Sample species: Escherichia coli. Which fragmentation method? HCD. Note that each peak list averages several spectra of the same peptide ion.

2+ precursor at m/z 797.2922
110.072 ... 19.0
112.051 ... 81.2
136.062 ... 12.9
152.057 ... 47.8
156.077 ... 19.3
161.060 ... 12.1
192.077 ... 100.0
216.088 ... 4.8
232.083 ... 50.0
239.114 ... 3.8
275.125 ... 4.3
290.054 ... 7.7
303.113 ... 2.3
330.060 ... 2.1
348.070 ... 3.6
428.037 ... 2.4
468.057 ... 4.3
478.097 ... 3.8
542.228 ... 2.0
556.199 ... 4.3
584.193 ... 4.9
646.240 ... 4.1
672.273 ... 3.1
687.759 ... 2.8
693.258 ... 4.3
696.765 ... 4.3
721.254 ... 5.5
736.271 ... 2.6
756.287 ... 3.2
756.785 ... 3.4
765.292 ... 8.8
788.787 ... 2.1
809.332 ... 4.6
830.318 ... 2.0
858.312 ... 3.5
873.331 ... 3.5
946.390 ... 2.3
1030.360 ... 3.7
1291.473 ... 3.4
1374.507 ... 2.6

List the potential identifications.
SDEDHHHGDFNM(+15.99)H (prob. 99%)

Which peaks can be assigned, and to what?
y1 (156.077); imm H (110.072); parent-CH4SO++ (765.292); b6 (721.254); b5 (584.193); y7-CH4SO (809.332); a6 (693.258); a5 (556.199); b11++ (646.240); y2-CH4SO (239.114); b9 (1030.360); y7 (873.331); b7 (858.312); b11 (1291.473); y6-CH4SO (672.273); y6 (736.271); b12-CH4SO (1374.507); y2 (303.113); y8-CH4SO (946.390); a7 (830.318)

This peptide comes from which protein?
High-affinity zinc uptake system protein ZnuA (znuA, P39172), residues 131 to 143.

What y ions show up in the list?
y1, y2, y6 and y7.

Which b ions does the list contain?
b5, b6, b7, b9 and b11.

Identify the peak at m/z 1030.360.
At m/z 1030.360: b9, corresponding to the first 9 residues (SDEDHHHGD), charge 1+.